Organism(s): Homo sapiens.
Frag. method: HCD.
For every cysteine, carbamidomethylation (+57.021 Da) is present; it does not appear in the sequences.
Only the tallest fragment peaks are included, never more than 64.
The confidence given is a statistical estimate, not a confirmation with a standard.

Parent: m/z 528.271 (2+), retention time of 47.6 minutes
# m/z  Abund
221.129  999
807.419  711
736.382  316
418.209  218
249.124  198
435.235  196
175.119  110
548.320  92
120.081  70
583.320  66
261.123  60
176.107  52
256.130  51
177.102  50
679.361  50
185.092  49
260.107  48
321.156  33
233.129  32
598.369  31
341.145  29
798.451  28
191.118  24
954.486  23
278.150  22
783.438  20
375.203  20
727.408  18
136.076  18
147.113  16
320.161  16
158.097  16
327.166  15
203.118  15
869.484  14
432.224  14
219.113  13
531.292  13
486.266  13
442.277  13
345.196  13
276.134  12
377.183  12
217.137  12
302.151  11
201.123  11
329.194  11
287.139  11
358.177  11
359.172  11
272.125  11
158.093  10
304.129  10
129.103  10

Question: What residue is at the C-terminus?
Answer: Residue: arginine (R).

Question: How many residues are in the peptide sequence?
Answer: Its length is 9 residues.

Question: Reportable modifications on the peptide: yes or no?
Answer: Nope.

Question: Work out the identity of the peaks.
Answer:
y1 175.119
y3 435.235
y4 548.320
y5 679.361
y6 736.382
y7 807.419
y8 954.486
b2 249.124
b3 320.161
b4 377.183
y1-NH3 158.093
y2-NH3 321.156
y3-NH3 418.209
y4-NH3 531.292
b3-H2O 302.151
b4-H2O 359.172
a2 221.129
internal FA-CO 191.118
internal FA 219.113
internal PY-CO 233.129
internal AGM 260.107
internal PY 261.123
internal FAG 276.134
F immonium 120.081
Y immonium 136.076

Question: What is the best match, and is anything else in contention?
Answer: TFAGMIPYR (prob. 99%)

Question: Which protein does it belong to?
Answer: Nuclear pore complex protein Nup93 (NUP93, Q8N1F7), residues 794 to 802.

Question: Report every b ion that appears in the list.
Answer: b2, b3 and b4.